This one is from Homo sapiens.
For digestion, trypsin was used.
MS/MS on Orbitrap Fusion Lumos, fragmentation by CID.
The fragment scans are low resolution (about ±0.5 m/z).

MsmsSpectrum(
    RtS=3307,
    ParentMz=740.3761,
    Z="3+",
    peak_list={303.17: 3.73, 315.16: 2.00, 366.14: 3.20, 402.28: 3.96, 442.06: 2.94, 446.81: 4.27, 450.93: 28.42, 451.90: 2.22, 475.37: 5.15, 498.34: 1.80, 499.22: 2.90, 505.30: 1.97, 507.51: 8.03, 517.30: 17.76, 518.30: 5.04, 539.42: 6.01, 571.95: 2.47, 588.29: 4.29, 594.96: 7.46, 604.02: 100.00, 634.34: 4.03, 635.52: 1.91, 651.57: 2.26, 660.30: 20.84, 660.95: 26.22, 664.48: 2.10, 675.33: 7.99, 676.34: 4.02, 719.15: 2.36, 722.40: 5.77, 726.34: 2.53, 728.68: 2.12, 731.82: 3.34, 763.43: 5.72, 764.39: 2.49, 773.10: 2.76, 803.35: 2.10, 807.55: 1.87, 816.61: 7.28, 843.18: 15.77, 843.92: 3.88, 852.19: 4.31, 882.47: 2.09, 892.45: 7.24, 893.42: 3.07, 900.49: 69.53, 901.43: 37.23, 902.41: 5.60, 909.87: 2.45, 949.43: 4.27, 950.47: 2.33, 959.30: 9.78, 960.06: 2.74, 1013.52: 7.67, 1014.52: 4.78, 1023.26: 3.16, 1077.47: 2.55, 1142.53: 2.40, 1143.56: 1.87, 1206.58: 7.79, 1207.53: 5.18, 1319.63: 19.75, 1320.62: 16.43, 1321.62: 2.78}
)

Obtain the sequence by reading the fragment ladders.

The neutral mass calculated from the precursor m/z 740.3761 and charge 3+ is 2218.106 Da.

y ladder as read from the C-terminus, with water plus a proton (19.018) as the base:
y2 303.17: +284.15 = a gap that may be F + H, or H + M(+15.99), or Q + R (this step gives no order)
y3 402.28: +99.11 = V
y4 517.30: +115.02 = D
y5 588.29: +70.99 = A
y6 675.33: +87.04 = S
y7 803.35: +128.02 = Q
y8 900.49: +97.14 = P
y9 1013.52: +113.03 = L/I
y10 1142.53: +129.01 = E
From the last y ion up to MH+: 1076.58 = a gap (residues unknown)

b ions in order from the N-terminus, measured from a proton (1.007):
b2 505.30: +504.29 = a gap that may be A + E, or L/I + S, or T + V, after taking off the terminal +304.21 (this step gives no order)
b3 634.34: +129.04 = E
b4 763.43: +129.09 = E
b5 892.45: +129.02 = E
b6 949.43: +56.98 = G
b7 1077.47: +128.04 = Q
b8 1206.58: +129.11 = E
b9 1319.63: +113.05 = L/I

What the steps support is {504.29}EEEGQELPQSADV{284.15}; they leave the rest open. I and L are not distinguished.

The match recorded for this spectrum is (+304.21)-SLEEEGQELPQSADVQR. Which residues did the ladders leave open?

Gap 504.29 -> (+304.21)-SL (504.323)
Gap 284.15 -> QR (284.160)
Peptide mass: 2218.104 Da (calculated).

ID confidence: almost certain, 99%
What each peak is: y2+ 303.17; y3+ 402.28; y8++ 450.93; y4-H2O+ 499.22; b2+ 505.30; y9++ 507.51; y4+ 517.30; y4+ M+1 518.30; y10++ 571.95; y5+ 588.29; b8++ 604.02; b3+ 634.34; b3+ M+1 635.52; b9++ 660.30; y12++ 664.48; y6+ 675.33; y6+ M+1 676.34; b4+ 763.43; b4+ M+1 764.39; y7+ 803.35; b13-H2O++ 843.18; y8-H2O+ 882.47; b5+ 892.45; b5+ M+1 893.42; y8+ 900.49; y8+ M+1 901.43; b6+ 949.43; b6+ M+1 950.47; b15++ 959.30; y9+ 1013.52; y9+ M+1 1014.52; b7+ 1077.47; y10+ 1142.53; y10+ M+1 1143.56; b8+ 1206.58; b8+ M+1 1207.53; b9+ 1319.63; b9+ M+1 1320.62